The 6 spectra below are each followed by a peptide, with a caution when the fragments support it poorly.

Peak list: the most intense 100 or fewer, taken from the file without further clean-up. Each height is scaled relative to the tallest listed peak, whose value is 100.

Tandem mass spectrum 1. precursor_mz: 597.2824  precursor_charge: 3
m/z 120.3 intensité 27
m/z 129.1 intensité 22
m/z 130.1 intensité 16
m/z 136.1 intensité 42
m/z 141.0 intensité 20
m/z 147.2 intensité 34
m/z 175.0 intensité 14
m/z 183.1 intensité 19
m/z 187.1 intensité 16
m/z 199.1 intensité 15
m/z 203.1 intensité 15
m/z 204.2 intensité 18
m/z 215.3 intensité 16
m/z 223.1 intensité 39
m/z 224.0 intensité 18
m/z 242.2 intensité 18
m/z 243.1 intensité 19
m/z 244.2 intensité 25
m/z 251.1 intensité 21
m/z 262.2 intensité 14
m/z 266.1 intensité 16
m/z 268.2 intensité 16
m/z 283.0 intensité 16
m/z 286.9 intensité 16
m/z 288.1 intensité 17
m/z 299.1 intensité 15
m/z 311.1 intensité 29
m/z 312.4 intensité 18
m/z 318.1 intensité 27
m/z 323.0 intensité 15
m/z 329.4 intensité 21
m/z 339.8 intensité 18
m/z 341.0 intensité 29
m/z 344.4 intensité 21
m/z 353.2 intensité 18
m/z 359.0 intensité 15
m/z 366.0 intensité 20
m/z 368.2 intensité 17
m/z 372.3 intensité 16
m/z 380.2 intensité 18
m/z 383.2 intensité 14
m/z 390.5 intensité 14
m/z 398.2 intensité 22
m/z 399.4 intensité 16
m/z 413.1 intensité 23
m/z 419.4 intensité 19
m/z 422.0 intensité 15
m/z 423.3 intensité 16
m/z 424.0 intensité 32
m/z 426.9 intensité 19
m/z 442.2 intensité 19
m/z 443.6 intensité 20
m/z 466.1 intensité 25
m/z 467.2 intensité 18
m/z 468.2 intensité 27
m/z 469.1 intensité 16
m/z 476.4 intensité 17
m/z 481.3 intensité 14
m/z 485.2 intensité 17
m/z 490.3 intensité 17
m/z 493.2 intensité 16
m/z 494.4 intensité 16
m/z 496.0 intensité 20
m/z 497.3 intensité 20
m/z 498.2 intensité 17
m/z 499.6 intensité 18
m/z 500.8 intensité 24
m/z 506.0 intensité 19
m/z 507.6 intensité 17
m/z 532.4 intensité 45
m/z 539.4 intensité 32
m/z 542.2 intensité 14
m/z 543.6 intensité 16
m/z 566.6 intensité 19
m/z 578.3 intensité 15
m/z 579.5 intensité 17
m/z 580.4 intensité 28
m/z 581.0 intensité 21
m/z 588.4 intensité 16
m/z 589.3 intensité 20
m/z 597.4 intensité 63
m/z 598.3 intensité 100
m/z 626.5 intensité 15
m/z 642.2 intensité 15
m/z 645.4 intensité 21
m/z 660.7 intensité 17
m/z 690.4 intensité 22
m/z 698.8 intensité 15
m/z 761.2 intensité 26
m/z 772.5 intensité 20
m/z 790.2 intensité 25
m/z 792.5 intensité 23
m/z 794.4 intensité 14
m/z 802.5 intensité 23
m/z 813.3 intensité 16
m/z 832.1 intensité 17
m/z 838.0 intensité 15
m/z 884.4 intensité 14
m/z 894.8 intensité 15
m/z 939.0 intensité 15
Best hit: none found

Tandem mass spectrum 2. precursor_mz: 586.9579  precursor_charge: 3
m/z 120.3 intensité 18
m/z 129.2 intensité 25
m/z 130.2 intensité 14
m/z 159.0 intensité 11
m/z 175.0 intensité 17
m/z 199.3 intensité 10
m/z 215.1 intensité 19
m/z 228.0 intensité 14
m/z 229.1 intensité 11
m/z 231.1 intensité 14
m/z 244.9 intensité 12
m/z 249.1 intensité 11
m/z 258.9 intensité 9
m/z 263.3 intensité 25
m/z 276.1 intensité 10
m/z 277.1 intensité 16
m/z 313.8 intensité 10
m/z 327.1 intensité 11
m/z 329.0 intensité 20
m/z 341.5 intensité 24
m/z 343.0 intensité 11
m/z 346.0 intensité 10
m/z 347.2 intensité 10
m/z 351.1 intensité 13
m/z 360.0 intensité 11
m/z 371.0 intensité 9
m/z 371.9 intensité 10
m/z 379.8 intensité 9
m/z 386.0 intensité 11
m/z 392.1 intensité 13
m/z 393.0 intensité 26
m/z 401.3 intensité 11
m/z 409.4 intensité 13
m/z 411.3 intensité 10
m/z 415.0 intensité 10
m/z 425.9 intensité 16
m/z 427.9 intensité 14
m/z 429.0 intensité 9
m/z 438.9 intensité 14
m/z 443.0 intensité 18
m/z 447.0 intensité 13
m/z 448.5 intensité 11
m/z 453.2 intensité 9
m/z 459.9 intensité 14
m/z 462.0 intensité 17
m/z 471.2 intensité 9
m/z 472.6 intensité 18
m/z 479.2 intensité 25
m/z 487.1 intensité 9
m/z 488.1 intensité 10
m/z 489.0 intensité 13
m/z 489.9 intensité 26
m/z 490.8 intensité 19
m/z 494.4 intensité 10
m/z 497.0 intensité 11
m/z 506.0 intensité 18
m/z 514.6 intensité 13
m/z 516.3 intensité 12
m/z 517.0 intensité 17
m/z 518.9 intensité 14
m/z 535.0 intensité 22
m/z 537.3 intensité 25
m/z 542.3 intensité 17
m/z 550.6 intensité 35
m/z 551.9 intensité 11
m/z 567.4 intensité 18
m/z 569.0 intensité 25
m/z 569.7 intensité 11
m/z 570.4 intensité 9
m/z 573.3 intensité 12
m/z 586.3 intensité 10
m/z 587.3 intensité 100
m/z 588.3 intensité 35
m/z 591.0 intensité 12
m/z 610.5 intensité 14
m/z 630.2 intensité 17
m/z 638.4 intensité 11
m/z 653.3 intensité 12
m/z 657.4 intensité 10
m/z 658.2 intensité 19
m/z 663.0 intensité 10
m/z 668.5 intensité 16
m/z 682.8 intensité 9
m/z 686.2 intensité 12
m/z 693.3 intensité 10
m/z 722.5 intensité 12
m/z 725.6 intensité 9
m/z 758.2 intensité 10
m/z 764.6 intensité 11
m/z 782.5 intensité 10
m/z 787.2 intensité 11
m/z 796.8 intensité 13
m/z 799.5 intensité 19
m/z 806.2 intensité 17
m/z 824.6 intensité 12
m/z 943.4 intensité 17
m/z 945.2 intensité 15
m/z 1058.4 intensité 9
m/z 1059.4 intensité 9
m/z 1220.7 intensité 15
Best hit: KEMALLAGAT[Phospho]SATSSIK, moderate / FDEFFKELLENAEK, very weak / KEMALLAGATS[Phospho]ATSSIK, very weak
Annotated peaks under the best match:
347.2	y3
693.3	y7
537.3	y11^2+
573.3	b5
758.2	b16-H3PO4^2+
686.2	y14^2+ or b6

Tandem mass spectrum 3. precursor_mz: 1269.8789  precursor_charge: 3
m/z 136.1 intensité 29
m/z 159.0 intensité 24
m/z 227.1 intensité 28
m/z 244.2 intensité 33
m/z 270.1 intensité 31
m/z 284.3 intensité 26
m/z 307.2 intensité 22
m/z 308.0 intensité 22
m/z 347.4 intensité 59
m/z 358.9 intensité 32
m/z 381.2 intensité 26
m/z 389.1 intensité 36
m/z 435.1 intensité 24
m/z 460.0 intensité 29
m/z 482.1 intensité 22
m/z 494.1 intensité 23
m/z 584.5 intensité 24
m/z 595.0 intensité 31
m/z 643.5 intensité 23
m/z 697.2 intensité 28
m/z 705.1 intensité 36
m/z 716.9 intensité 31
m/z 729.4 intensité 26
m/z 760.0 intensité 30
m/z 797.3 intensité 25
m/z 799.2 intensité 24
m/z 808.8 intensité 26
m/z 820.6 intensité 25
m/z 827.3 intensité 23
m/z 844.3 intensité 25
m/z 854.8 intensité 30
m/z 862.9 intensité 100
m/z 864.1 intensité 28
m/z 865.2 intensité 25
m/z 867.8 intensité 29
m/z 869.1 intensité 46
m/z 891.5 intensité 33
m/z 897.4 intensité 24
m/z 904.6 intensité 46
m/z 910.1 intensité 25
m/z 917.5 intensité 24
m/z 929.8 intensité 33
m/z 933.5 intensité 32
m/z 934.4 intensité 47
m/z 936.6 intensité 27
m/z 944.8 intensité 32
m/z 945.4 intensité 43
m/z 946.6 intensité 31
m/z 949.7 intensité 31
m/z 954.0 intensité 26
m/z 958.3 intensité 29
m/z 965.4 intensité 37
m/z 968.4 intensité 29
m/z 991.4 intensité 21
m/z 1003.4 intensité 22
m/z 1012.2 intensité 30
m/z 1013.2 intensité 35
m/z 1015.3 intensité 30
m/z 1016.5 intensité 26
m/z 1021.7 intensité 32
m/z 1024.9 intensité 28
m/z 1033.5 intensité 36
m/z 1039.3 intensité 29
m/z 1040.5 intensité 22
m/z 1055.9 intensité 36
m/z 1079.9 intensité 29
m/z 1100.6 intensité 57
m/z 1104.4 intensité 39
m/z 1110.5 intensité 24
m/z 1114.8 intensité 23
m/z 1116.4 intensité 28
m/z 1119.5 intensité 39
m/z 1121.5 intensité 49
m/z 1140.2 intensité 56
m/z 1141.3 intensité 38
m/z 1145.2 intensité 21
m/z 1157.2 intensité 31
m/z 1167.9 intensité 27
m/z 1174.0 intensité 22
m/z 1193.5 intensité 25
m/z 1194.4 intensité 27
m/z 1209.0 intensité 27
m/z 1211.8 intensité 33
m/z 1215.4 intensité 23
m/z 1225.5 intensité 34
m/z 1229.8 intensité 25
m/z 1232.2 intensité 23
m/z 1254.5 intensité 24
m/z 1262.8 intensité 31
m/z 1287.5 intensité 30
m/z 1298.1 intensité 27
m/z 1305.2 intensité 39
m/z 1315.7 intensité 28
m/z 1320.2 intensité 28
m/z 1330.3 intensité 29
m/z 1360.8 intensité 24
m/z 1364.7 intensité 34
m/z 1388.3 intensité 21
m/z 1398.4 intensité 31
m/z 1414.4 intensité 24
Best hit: unassigned

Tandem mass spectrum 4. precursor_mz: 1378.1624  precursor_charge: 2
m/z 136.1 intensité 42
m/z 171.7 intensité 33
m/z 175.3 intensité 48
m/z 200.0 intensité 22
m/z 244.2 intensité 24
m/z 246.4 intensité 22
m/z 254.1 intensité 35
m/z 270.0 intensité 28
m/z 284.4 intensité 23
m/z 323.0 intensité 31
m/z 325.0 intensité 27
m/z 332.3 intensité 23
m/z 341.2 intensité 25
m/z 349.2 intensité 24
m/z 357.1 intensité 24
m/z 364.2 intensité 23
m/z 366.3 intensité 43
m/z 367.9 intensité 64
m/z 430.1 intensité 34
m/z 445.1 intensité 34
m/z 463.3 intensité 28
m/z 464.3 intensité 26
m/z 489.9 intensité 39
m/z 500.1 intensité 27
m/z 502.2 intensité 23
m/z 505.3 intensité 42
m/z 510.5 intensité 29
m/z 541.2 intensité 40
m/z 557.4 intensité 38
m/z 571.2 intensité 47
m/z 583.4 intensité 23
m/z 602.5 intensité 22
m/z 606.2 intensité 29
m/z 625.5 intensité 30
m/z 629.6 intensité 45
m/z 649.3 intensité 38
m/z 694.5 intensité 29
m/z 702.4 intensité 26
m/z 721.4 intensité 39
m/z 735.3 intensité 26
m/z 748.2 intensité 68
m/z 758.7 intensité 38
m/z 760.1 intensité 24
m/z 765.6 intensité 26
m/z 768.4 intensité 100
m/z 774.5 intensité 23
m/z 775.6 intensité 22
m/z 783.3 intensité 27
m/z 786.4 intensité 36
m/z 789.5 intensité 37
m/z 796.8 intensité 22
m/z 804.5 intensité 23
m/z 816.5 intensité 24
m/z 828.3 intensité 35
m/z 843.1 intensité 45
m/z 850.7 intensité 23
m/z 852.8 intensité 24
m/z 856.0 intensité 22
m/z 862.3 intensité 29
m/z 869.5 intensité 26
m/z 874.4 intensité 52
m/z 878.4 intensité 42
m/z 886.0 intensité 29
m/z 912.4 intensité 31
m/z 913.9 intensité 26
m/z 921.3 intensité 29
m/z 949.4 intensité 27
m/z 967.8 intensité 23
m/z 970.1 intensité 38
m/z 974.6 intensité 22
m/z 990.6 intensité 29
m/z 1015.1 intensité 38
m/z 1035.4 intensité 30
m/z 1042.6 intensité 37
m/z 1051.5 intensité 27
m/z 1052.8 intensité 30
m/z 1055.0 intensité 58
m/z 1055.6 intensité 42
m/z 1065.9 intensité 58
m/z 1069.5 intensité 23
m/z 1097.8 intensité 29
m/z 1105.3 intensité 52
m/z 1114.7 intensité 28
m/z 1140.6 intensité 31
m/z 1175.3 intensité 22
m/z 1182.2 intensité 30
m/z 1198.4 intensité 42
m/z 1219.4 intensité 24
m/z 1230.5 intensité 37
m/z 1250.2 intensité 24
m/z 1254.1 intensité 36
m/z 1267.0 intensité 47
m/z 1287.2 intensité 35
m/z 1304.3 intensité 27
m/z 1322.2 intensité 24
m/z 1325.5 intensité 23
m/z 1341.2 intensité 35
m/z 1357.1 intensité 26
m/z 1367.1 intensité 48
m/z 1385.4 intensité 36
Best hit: unassigned

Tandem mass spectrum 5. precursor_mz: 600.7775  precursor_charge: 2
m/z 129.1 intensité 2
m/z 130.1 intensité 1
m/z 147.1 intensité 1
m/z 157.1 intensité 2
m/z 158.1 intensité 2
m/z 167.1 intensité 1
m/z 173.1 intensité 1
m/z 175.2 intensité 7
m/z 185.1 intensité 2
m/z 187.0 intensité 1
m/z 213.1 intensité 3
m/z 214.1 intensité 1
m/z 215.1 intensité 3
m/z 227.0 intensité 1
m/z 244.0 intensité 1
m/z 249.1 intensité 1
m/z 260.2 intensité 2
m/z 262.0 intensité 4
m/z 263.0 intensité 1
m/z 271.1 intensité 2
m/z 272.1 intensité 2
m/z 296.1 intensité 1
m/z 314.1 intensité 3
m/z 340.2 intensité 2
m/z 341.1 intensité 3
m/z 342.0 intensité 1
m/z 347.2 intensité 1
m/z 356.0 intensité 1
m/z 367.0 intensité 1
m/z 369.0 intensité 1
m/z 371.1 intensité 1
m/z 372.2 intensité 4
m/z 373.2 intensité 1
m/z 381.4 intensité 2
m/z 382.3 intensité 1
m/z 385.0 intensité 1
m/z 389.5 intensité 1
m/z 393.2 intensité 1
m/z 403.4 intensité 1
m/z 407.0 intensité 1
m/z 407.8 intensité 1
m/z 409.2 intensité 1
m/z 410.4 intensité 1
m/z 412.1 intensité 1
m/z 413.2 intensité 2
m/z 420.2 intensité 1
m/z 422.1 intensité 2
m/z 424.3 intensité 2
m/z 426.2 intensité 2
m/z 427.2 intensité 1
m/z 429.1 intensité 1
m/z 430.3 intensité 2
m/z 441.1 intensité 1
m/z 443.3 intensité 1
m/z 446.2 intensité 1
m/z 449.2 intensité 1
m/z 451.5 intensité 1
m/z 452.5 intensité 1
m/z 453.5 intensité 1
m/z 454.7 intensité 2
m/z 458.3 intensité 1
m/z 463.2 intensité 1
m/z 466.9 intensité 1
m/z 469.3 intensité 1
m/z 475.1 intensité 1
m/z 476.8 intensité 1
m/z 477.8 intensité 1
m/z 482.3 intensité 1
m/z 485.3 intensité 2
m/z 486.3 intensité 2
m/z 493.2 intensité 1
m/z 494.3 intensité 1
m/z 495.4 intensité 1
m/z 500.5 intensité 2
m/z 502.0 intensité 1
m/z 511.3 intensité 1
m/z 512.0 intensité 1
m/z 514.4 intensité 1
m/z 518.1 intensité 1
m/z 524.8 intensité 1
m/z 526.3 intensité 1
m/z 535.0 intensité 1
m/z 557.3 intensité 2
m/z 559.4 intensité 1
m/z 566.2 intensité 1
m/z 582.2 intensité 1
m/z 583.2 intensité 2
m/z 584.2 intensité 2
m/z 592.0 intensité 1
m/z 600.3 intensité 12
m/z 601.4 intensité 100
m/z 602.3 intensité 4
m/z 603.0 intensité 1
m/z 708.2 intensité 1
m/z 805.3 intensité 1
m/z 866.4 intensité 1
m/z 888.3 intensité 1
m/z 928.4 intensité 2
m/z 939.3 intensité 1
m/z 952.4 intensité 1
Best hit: unassigned

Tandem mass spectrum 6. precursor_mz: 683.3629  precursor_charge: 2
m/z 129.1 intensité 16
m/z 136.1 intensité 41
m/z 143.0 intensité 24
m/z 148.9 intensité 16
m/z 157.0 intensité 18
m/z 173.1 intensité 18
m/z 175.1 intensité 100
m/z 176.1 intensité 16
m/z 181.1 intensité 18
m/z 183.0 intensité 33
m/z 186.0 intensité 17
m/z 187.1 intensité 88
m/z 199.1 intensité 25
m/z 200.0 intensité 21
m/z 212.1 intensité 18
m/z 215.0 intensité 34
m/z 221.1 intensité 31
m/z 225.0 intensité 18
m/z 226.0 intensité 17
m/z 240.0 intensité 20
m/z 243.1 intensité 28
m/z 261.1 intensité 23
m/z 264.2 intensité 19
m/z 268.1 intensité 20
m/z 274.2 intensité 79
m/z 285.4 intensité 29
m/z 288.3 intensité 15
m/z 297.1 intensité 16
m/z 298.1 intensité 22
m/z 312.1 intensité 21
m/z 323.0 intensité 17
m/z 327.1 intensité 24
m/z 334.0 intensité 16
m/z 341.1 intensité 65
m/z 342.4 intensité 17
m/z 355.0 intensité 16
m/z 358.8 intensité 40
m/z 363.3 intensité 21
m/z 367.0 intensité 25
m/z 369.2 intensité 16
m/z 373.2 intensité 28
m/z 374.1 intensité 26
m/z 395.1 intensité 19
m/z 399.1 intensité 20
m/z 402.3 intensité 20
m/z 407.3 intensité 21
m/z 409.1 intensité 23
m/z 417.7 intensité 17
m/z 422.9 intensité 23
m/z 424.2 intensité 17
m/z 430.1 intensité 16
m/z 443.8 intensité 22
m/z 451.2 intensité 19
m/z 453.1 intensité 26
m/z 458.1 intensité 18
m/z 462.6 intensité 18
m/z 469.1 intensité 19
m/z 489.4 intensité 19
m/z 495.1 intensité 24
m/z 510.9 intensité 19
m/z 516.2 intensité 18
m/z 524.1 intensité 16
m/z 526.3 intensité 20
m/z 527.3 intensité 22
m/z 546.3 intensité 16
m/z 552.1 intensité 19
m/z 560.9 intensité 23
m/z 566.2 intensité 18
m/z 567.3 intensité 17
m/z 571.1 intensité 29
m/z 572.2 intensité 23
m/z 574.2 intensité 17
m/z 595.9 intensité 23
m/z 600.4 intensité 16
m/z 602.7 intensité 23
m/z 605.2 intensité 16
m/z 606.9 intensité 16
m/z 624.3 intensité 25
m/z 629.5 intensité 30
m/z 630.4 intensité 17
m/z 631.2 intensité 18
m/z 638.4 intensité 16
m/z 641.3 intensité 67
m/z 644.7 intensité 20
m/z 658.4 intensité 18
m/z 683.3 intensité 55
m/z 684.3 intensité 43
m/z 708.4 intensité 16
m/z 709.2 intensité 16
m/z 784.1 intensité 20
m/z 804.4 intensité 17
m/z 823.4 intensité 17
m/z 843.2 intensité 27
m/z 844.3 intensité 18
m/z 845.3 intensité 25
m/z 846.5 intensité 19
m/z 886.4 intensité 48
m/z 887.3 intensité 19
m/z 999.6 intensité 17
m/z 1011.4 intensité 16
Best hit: QKT[Phospho]GK[Acetyl]VISQVR, very weak / [Acetyl]-QKT[Phospho]GKVISQVR, very weak
Annotated peaks under the best match:
175.1	y1
274.2	y2
402.3	y3
489.4	y4
495.1	b4
240.0	b2-NH3

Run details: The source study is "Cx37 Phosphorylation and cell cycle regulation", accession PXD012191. This sample is of Mus musculus origin. Instrument of acquisition: Orbitrap Fusion Lumos. Fragment masses are of low resolution, good to about 0.5 m/z.